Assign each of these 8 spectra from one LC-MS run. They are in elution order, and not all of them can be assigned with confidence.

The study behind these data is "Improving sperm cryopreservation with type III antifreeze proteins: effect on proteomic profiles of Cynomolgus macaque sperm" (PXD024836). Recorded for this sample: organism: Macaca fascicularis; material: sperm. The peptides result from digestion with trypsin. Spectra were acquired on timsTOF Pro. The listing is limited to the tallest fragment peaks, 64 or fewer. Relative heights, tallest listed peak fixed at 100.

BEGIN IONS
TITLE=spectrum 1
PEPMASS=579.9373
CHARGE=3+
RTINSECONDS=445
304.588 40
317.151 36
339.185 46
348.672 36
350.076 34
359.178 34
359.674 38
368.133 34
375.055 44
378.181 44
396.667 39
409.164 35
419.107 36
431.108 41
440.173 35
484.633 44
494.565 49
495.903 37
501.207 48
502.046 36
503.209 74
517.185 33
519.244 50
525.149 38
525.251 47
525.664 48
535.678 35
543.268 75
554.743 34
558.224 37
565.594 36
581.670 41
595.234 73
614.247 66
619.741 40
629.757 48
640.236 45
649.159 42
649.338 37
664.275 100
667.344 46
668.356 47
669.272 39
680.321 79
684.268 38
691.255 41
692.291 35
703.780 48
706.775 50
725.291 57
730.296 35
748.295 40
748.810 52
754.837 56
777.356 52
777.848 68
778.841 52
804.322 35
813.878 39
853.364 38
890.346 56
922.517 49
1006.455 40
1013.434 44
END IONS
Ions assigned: 543.268 is y5, 680.321 is y6, 1006.455 is y8, 777.356 is y13(2+)
Candidate sequences:
#1 ALLNNS[Dehydrated]HYYHMAHGK (0.35)
#2 anything else (0.65)
Precursor neutral mass: 1736.790 Da

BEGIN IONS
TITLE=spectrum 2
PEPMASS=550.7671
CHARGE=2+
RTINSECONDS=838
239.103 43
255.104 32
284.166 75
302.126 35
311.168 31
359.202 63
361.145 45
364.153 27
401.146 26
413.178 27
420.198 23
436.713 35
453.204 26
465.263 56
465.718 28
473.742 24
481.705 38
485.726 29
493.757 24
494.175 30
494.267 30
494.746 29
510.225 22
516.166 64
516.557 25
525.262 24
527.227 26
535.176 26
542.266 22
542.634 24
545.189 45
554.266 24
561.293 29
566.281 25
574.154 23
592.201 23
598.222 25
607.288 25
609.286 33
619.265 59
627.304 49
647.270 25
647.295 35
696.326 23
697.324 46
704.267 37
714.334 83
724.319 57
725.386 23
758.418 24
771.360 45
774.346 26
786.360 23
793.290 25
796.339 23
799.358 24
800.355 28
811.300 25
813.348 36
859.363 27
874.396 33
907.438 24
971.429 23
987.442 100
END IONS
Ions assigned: 284.166 is y2, 627.304 is y5, 714.334 is y6, 465.718 is y8(2+), 987.442 is y9, 494.267 is y4-H2O, 696.326 is y6-H2O, 799.358 is b8-H2O, 361.145 is internal-GS[Dehydrated]FS
Candidate sequences:
#1 LGS[Dehydrated]FSDDLHK (0.65)
#2 LGSFSDD[Dehydrated]LHK (0.15)
#3 LGSFS[Dehydrated]DDLHK (0.05)
#4 anything else (0.15)
Precursor neutral mass: 1099.520 Da

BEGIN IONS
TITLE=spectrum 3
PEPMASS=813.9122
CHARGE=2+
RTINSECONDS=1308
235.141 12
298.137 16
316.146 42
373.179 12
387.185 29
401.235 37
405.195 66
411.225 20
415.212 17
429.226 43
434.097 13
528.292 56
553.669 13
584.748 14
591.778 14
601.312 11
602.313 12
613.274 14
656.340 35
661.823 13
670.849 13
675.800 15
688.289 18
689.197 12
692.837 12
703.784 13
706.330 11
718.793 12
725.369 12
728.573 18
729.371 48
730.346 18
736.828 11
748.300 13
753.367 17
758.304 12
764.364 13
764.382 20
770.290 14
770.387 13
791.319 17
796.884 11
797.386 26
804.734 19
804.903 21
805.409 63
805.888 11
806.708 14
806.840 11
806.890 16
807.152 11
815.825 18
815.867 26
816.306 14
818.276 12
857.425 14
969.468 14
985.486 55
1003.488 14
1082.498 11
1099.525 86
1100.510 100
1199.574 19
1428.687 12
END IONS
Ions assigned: 405.195 is y3, 601.312 is y5, 729.371 is y6, 857.425 is y7, 985.486 is y8, 1099.525 is y9, 656.340 is y11(2+), 764.382 is y13(2+), 316.146 is b3, 429.226 is b4, 528.292 is b5, 770.387 is b7, 387.185 is y3-H2O, 1082.498 is y9-NH3, 298.137 is b3-H2O, 411.225 is b4-H2O, 753.367 is b7-NH3, 401.235 is a4, 804.903 is prec-H2O(2+), 805.409 is prec-NH3(2+)
Candidate sequences:
#1 VTDLVNQQQT[Dehydrated]LEEK (0.65)
#2 VTDLVNQQQTLE[Dehydrated]EK (0.10)
#3 VTDLVNQQQTLEE[Dehydrated]K (0.10)
#4 anything else (0.15)
Precursor neutral mass: 1625.810 Da

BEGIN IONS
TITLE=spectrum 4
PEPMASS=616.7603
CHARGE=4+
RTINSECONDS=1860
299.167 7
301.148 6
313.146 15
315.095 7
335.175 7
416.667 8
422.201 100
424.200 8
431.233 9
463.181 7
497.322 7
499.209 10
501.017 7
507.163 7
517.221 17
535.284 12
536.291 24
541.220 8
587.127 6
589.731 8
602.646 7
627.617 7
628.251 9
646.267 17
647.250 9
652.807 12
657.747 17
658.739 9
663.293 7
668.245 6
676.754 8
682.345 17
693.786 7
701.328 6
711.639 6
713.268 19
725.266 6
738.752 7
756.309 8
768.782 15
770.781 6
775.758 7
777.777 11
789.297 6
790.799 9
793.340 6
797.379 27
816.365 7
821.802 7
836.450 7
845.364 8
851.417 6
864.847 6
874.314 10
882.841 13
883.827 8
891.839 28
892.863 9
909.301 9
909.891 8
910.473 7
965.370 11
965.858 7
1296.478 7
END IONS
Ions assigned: 335.175 is y3, 422.201 is y4, 535.284 is y5, 682.345 is y6, 797.379 is y7, 910.473 is y8, 909.891 is y15(2+), 517.221 is b5, 646.267 is b6, 657.747 is b11(2+), 713.268 is b12(2+), 777.777 is b13(2+), 891.839 is b15(2+), 965.370 is b16(2+), 313.146 is b3-H2O, 499.209 is b5-H2O, 628.251 is b6-H2O, 756.309 is b7-H2O, 1296.478 is b11-H2O, 768.782 is b13-H2O(2+), 882.841 is b15-H2O(2+), 301.148 is internal-DKG
Candidate sequences:
#1 SDKGEEQC[Carbamidomethyl]QDHQ[Ammonia-loss]ELDFISGMK (0.50)
#2 SDKGEEQC[Carbamidomethyl]Q[Ammonia-loss]DHQELDFISGMK (0.15)
#3 anything else (0.35)
Precursor neutral mass: 2463.012 Da

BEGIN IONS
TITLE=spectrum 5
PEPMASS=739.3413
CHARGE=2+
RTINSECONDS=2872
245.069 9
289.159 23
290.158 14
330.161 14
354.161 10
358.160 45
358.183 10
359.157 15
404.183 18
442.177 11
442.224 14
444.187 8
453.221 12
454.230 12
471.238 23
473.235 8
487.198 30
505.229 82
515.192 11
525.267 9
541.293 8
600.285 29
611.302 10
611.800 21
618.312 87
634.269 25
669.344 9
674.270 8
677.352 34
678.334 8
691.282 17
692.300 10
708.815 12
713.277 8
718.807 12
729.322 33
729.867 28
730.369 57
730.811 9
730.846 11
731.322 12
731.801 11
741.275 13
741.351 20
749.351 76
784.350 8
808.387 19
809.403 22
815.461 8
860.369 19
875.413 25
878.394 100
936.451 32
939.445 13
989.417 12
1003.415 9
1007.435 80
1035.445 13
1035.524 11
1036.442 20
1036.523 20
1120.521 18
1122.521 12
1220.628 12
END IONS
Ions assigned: 289.159 is y2, 404.183 is y3, 505.229 is y4, 618.312 is y5, 749.351 is y6, 878.394 is y7, 1007.435 is y8, 1120.521 is y9, 358.160 is b3, 471.238 is b4, 600.285 is b5, 729.322 is b6, 860.369 is b7, 989.417 is y8-H2O, 330.161 is a3, 487.198 is internal-DELE
Candidate sequences:
#1 IDELEEMLTN[Deamidated]NR (0.45)
#2 LDELEEMLTN[Deamidated]NR (0.45)
Precursor neutral mass: 1476.668 Da

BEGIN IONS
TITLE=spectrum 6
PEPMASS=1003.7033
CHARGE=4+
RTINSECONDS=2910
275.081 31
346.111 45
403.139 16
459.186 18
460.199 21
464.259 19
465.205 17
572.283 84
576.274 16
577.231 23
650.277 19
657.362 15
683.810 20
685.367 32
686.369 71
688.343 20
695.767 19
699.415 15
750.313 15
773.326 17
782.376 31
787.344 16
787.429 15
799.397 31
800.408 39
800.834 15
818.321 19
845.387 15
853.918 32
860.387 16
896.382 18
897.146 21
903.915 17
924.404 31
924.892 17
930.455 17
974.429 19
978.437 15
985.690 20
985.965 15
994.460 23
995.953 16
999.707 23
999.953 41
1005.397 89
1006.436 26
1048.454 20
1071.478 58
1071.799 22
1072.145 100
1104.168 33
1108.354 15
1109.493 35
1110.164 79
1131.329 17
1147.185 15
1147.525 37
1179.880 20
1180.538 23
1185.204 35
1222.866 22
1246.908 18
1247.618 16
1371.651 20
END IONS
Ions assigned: 465.205 is y4, 650.277 is y6, 787.344 is y7, 924.892 is y17(2+), 974.429 is y18(2+), 896.382 is y24(3+), 1071.799 is y29(3+), 1147.525 is y31(3+), 1185.204 is y32(3+), 275.081 is b2, 346.111 is b3, 572.283 is b5, 685.367 is b6, 799.397 is b7, 782.376 is b7-NH3, 464.259 is internal-HQVV
Candidate sequences:
#1 NC[Carbamidomethyl]AILINPQGPFSQC[Carbamidomethyl]HQVVPPQ[Deamidated]SSFASC[Carbamidomethyl]VHGQC[Carbamidomethyl]GTK (0.35)
#2 NC[Carbamidomethyl]AILINPQGPFSQC[Carbamidomethyl]HQVVPPQSSFASC[Carbamidomethyl]VHGQC[Carbamidomethyl]GTK selected as M+1 (0.10)
#3 NC[Carbamidomethyl]AILINPQGPFSQC[Carbamidomethyl]HQ[Deamidated]VVPPQSSFASC[Carbamidomethyl]VHGQC[Carbamidomethyl]GTK (0.05)
#4 NC[Carbamidomethyl]AILINPQGPFSQ[Deamidated]C[Carbamidomethyl]HQVVPPQSSFASC[Carbamidomethyl]VHGQC[Carbamidomethyl]GTK (0.05)
#5 anything else (0.45)
Precursor neutral mass: 4010.784 Da

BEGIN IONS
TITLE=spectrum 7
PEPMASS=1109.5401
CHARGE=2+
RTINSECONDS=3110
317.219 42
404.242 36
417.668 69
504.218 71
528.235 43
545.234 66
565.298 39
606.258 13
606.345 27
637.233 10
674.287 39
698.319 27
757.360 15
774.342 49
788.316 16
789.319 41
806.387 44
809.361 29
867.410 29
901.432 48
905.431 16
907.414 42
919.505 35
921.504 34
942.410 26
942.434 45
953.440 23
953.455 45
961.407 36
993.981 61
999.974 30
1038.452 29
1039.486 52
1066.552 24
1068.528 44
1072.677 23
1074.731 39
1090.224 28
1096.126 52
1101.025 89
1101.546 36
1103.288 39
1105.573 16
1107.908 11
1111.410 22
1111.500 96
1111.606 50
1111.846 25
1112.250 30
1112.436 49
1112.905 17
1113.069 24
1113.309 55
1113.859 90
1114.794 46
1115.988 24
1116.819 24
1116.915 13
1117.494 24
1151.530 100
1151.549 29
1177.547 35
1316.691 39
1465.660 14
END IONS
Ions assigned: 317.219 is y3, 606.345 is y6, 953.455 is y9, 1066.552 is y10, 1316.691 is y12, 993.981 is y18(2+), 788.316 is b7, 1038.452 is b9, 1151.549 is b10, 806.387 is b14(2+), 907.414 is b16(2+), 1465.660 is b13-NH3, 942.434 is b17-NH3(2+), 789.319 is b7 13C
Candidate sequences:
#1 MVNGQEELHIISMETTSIGK selected as M+1 (0.85)
#2 anything else (0.15)
Formula: C93H157N25O33S2; Precursor neutral mass: 2217.066 Da (M+1 peak); Order not shown by the fragments: M1-V2, N3-E7, S12-E14, I18-K20

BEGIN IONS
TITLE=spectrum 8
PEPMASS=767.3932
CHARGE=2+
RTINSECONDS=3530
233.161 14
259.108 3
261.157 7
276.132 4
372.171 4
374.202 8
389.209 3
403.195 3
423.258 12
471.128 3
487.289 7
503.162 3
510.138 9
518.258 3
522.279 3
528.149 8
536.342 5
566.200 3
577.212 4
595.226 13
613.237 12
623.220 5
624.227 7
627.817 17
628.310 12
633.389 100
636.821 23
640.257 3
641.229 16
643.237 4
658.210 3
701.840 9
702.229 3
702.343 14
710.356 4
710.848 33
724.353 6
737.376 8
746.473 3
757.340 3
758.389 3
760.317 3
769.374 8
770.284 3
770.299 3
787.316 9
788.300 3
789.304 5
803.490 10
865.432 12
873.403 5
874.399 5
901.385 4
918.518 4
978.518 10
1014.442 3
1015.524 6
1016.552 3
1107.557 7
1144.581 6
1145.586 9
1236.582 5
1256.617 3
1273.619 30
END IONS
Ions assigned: -
Candidate sequences: unknown
Precursor neutral mass: 1532.772 Da